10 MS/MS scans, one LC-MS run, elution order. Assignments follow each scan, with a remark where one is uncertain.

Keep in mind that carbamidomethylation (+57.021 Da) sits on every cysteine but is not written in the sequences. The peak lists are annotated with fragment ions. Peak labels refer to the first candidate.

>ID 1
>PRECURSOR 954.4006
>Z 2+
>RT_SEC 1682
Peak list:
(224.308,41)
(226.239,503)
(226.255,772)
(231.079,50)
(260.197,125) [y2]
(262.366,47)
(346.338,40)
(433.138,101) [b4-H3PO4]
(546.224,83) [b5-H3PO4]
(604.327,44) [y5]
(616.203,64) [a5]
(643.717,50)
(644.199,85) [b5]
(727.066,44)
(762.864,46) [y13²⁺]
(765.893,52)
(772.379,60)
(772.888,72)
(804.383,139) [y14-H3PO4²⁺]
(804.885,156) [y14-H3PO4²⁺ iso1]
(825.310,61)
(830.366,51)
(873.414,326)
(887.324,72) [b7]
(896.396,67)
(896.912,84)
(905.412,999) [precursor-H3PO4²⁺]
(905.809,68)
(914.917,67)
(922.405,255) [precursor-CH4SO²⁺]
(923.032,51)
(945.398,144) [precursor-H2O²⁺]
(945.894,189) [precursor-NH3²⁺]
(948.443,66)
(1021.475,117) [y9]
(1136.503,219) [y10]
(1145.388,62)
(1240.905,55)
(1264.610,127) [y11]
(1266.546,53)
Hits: {"SDT(+79.97)M(+15.99)IKDSSNESQEIK": "70%", "S(+79.97)DTM(+15.99)IKDSSNESQEIK": "30%"}
Localization is not certain.

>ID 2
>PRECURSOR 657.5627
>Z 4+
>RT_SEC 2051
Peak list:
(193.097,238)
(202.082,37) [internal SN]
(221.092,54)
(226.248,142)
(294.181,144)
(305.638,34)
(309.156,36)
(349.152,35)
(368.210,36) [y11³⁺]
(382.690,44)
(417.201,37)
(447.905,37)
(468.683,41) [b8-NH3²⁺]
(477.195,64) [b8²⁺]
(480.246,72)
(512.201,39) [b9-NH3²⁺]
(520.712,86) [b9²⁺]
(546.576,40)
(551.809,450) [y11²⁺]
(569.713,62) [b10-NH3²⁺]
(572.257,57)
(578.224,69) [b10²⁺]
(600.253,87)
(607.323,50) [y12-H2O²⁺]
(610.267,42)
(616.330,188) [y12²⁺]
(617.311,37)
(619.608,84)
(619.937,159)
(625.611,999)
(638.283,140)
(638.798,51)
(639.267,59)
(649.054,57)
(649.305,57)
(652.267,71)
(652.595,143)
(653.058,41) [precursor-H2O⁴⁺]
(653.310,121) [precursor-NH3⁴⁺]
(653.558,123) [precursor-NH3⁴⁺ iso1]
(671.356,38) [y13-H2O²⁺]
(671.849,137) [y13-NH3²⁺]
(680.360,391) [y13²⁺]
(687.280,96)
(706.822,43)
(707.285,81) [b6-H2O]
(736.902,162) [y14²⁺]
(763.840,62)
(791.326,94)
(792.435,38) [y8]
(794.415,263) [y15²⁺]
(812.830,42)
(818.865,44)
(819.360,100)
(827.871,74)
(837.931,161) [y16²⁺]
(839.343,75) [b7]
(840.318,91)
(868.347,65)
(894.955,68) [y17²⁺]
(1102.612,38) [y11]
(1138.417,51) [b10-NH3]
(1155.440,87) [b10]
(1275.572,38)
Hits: {"S(+79.97)RSNLSNNSDIQEPGRPPAGHSVK": "50%", "SRS(+79.97)NLSNNSDIQEPGRPPAGHSVK": "35%", "SRSNLS(+79.97)NNSDIQEPGRPPAGHSVK": "5%"}
Localization is not certain.

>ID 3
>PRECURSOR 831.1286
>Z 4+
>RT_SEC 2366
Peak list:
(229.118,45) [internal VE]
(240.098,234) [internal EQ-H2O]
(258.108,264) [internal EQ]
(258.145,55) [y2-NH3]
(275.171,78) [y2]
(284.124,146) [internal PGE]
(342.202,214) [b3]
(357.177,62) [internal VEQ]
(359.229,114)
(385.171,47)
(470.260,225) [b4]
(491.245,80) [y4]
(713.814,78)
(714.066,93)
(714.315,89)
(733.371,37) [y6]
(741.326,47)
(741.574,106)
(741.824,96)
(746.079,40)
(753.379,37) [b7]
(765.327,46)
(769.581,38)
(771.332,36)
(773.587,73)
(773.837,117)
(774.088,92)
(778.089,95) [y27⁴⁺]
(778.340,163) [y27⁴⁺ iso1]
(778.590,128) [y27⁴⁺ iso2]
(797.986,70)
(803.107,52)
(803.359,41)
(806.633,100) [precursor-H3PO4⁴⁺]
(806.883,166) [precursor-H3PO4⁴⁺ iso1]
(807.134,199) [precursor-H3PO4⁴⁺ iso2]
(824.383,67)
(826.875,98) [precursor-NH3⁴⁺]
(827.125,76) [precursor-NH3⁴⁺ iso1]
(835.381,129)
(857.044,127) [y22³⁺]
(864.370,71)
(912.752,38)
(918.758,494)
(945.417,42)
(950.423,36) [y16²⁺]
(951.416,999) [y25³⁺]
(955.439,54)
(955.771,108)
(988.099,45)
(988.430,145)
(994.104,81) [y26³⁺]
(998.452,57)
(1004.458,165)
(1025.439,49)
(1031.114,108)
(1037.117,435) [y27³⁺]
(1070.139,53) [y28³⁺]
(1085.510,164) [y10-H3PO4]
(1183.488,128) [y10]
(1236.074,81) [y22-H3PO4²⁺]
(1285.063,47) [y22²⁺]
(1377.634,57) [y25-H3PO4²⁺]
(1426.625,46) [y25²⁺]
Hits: {"LVEQPGEPAKEDEDEESKKPAS(+79.97)DEISEQK": "90%"}
Chemical formula: C135H218N35O60P | Precursor mass error: +1.0 ppm | Bonds covered: 10 of 28 | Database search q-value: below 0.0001

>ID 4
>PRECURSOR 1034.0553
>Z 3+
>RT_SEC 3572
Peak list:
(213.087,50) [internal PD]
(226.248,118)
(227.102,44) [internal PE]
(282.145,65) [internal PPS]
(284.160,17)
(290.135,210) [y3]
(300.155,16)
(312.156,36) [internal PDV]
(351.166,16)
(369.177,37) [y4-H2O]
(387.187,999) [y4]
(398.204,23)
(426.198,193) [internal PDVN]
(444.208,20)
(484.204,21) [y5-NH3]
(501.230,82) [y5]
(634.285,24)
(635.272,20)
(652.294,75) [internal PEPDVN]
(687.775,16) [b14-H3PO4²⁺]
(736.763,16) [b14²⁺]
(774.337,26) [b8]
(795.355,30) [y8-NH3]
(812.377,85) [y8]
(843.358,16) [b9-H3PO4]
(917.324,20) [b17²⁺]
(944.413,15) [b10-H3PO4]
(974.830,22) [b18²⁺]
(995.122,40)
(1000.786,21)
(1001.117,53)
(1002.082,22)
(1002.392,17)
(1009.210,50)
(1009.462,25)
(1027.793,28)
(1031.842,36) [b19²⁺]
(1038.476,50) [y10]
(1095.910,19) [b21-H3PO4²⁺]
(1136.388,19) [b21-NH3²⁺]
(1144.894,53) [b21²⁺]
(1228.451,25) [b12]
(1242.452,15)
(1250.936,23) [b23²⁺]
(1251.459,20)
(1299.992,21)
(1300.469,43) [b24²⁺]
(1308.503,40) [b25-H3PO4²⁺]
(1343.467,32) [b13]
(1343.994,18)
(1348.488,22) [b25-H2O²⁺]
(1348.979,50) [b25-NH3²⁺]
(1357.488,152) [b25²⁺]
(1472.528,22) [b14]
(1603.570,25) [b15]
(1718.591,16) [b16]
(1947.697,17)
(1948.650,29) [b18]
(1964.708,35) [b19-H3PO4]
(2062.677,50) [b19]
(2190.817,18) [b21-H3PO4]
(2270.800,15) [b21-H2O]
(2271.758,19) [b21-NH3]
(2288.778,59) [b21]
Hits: {"GGATTDRDS(+79.97)TGEDEMDDDNPEPDVNPPSS": "70%", "GGATTDRDST(+79.97)GEDEMDDDNPEPDVNPPSS": "20%"}
Localization is not certain.

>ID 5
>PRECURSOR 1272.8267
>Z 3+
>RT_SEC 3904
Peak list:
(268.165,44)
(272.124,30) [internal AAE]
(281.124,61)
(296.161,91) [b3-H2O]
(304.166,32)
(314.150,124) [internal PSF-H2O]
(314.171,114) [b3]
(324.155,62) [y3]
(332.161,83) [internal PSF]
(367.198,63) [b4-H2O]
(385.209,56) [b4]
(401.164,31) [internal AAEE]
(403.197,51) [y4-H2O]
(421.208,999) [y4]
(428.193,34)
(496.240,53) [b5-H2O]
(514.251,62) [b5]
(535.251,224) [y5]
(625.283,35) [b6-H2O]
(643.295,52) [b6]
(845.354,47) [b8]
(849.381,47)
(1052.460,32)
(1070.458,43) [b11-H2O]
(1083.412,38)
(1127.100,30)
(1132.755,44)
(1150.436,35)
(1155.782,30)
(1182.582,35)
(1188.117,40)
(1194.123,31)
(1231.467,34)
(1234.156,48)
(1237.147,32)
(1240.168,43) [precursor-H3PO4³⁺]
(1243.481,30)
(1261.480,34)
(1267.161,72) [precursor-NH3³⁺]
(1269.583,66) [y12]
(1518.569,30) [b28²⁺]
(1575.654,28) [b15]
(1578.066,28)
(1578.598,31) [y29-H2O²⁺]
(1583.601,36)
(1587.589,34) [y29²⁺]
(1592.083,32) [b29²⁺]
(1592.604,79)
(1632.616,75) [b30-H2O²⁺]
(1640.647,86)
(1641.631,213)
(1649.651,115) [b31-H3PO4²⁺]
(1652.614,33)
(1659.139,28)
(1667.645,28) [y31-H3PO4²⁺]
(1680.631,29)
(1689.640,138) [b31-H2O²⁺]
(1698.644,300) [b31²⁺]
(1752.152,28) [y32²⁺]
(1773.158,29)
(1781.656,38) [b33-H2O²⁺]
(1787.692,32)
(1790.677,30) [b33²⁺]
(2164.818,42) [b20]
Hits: {"ELAAEESDGSVKEDDDDDEDS(+79.97)SESGKSEM(+15.99)VNPSFA": "35%", "ELAAEESDGSVKEDDDDDEDSS(+79.97)ESGKSEM(+15.99)VNPSFA": "35%", "ELAAEESDGS(+79.97)VKEDDDDDEDSSESGKSEM(+15.99)VNPSFA": "15%", "anything else": "15%"}
Localization is not certain.

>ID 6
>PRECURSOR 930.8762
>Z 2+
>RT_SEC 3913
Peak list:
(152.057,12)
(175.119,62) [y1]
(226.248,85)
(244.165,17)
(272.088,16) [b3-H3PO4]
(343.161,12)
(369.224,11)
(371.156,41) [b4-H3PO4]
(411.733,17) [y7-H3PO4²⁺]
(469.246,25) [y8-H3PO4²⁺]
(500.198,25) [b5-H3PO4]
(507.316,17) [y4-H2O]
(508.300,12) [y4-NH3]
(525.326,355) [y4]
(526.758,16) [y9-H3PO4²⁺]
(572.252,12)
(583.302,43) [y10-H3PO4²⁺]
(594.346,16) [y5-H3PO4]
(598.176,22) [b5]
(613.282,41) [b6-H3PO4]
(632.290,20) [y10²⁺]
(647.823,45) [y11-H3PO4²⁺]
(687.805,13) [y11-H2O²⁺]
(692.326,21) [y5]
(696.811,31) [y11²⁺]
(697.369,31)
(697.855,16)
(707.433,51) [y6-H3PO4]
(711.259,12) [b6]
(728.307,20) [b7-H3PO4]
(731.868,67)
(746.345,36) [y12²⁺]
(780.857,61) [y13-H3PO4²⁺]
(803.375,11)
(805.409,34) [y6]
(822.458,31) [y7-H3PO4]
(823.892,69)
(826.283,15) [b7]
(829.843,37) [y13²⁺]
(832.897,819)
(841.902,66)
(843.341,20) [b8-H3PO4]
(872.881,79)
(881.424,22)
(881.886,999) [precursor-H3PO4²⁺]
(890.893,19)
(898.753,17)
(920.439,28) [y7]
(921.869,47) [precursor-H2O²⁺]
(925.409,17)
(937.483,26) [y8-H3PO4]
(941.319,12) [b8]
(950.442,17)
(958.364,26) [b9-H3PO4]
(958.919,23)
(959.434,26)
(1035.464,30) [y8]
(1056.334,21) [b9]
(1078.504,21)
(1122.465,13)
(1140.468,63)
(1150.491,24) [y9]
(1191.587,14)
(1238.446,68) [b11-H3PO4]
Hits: {"SDS(+79.97)VELDDDLS(+79.97)PPRR": "98%"}
Chemical formula: C69H115N21O35P2 | Precursor mass error: +2.1 ppm | Bonds covered: 11 of 14 | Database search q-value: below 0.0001

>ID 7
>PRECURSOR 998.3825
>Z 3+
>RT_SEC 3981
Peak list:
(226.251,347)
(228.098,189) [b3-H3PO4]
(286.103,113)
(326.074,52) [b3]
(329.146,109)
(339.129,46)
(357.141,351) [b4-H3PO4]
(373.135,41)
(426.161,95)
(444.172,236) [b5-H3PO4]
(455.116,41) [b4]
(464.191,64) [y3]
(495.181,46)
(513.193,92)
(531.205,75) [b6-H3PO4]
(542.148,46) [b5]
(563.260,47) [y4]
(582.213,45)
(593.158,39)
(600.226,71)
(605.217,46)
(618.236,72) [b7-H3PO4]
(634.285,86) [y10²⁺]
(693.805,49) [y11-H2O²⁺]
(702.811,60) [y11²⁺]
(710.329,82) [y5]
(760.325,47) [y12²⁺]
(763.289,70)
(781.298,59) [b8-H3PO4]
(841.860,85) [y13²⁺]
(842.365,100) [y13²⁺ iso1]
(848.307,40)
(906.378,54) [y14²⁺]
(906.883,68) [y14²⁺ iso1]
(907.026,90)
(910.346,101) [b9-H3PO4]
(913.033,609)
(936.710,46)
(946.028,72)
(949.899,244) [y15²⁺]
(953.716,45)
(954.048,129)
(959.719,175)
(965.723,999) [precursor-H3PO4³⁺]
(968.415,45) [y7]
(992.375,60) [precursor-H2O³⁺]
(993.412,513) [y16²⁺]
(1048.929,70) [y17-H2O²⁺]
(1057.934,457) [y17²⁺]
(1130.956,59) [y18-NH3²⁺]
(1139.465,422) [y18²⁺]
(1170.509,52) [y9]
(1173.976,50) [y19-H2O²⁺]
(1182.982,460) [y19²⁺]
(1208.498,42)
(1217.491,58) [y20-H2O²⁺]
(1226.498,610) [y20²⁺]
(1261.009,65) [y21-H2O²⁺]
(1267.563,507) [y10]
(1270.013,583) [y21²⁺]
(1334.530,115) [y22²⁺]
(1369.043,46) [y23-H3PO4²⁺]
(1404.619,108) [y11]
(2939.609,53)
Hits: {"SAS(+79.97)ESSSYESSEYDHPTTEEFVCER": "60%", "S(+79.97)ASESSSYESSEYDHPTTEEFVCER": "40%"}
Localization is not certain.

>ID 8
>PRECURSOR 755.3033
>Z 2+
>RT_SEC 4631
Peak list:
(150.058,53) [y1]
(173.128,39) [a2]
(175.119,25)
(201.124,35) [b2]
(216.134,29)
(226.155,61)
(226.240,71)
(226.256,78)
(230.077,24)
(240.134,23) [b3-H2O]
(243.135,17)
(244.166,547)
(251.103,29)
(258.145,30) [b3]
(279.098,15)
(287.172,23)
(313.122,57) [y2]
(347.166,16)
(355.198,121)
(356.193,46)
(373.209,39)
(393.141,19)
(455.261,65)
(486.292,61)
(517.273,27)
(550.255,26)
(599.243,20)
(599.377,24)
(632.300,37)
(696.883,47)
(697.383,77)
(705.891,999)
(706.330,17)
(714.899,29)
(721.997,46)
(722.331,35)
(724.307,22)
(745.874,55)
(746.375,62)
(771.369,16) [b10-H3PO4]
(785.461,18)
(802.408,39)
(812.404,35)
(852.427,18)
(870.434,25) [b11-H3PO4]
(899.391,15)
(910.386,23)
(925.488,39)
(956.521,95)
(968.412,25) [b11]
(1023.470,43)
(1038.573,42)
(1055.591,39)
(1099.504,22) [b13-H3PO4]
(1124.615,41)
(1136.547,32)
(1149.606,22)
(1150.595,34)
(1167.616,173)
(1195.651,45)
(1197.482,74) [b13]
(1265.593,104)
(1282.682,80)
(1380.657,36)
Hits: {"TVGVGSGS(+79.97)SGVNDYM": "30%", "TVGVGSGSS(+79.97)GVNDYM": "30%", "TVGVGS(+79.97)GSSGVNDYM": "25%"}
Localization is not certain.

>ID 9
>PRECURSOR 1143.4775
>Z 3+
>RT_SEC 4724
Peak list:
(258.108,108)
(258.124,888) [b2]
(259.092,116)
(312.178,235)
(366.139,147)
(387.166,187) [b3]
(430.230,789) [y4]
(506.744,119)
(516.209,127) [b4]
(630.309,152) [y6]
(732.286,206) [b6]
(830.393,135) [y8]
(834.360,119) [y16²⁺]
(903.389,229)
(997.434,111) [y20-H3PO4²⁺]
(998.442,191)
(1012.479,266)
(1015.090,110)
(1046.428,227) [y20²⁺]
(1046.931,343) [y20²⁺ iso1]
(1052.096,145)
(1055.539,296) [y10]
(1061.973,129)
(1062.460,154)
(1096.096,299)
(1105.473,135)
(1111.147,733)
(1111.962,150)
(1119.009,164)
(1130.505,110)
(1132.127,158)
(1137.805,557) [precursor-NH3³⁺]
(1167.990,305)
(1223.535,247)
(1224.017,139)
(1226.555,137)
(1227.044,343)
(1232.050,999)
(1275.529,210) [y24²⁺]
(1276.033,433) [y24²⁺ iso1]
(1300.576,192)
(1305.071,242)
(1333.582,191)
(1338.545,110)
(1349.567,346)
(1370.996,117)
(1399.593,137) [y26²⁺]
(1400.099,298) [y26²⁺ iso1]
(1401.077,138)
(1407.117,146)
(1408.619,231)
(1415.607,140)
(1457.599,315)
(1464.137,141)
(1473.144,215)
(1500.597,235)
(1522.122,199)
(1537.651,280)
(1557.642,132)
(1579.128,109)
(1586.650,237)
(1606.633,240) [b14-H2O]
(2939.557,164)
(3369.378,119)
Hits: {"AWEEDTFSELEGDDHTAGSES(+79.97)PKAEAEPDAK": "70%", "AWEEDTFSELEGDDHTAGS(+79.97)ESPKAEAEPDAK": "10%", "AWEEDTFSELEGDDHT(+79.97)AGSESPKAEAEPDAK": "10%"}
Localization is not certain.

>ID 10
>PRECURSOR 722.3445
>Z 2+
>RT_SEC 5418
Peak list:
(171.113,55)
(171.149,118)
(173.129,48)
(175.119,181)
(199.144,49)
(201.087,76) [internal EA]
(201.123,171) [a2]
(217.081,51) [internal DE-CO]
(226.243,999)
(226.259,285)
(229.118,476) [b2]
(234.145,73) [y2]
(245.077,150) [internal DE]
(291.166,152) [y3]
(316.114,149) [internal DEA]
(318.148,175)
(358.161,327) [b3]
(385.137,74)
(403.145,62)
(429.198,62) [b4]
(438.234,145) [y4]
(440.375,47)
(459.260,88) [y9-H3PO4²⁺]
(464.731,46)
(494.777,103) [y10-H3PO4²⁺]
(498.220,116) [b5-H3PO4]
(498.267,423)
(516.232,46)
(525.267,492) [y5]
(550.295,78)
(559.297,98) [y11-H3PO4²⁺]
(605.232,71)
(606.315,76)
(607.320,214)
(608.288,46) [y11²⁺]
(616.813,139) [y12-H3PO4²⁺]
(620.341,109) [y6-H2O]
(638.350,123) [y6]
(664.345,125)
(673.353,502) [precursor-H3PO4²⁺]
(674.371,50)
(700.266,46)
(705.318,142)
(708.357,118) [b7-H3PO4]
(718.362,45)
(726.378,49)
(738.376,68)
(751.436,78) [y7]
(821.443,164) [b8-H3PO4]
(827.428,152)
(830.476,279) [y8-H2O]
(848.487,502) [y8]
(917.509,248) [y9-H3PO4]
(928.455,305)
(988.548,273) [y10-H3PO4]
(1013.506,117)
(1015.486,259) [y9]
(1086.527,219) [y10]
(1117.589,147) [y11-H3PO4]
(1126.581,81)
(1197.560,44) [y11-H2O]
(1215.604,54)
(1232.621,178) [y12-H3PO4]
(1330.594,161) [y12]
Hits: {"IDEAS(+79.97)PLISFGSK": "99%"}
Chemical formula: C61H99N14O24P | Precursor mass error: +3.5 ppm | Bonds covered: 11 of 12 | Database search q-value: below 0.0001

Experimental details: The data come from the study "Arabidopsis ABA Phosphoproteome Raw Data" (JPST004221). Sample species: Arabidopsis thaliana. Phosphopeptides enriched by HAMMOC (hydroxy acid-modified metal oxide chromatography); label-free quantification by data-dependent acquisition on a Q Exactive. Cleaved with trypsin. Fragmentation was carried out by HCD, with Q Exactive as the instrument.